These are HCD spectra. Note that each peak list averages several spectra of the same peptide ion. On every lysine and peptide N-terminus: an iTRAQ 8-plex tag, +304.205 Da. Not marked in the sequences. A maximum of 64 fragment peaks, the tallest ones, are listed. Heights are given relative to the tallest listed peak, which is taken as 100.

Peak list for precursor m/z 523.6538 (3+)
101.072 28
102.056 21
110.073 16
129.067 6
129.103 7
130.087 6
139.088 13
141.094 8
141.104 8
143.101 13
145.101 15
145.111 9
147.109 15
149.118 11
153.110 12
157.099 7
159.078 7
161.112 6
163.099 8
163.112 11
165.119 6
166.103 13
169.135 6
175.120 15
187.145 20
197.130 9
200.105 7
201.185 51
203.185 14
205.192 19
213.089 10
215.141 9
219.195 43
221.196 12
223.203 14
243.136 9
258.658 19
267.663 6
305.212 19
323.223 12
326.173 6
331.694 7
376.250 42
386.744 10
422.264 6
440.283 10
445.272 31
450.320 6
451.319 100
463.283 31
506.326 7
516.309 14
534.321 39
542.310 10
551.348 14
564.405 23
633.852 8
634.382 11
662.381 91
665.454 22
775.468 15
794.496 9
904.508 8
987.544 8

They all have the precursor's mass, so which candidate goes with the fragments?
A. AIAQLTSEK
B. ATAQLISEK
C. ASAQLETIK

Answer: C
Match counts for b and y ions: 2 for A, 2 for B and 10 for C.

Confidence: very strong
Assignments: y1 at 451.319 | b4 at 662.381 | b1 at 376.250 | b3 at 534.321 | b2 at 463.283 | b2-H2O at 445.272 | imm. Q at 101.072 | y2 at 564.405 | y3 at 665.454 | imm. E at 102.056 | internal TI-CO at 187.145 | whole tag at 305.212 | b5 at 775.468 | b3-H2O at 516.309 | a4 at 634.382 | y4 at 794.496 | internal TI-H2O at 197.130 | internal LE at 243.136 | internal TI at 215.141 | b7-H2O at 987.544 | b6 at 904.508 | a3 at 506.326 | internal SA at 159.078 | internal AQ at 200.105